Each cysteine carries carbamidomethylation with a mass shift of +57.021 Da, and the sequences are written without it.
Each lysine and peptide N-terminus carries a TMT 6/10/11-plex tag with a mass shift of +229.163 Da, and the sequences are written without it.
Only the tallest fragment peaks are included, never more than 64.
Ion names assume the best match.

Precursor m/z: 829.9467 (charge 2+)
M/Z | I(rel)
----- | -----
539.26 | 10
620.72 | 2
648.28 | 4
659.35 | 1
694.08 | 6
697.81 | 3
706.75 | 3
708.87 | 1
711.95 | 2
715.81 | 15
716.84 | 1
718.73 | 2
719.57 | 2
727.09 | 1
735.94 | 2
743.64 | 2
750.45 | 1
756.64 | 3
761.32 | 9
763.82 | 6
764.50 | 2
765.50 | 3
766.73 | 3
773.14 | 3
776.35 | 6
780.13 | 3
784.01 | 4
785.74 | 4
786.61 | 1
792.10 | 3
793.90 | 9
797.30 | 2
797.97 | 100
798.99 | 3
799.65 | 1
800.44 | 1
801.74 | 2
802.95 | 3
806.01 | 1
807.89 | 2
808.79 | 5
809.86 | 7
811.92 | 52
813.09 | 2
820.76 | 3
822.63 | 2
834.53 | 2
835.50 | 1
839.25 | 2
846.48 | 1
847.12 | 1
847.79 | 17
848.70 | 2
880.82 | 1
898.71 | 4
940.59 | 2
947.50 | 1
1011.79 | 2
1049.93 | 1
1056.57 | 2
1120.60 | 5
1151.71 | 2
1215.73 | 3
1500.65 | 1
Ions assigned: no assignments
Interpretation: unidentified
Measured neutral mass: 1657.879 Da

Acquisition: In terms of species, the sample is from Saccharomyces cerevisiae. Fragment m/z values are accurate only to about 0.5.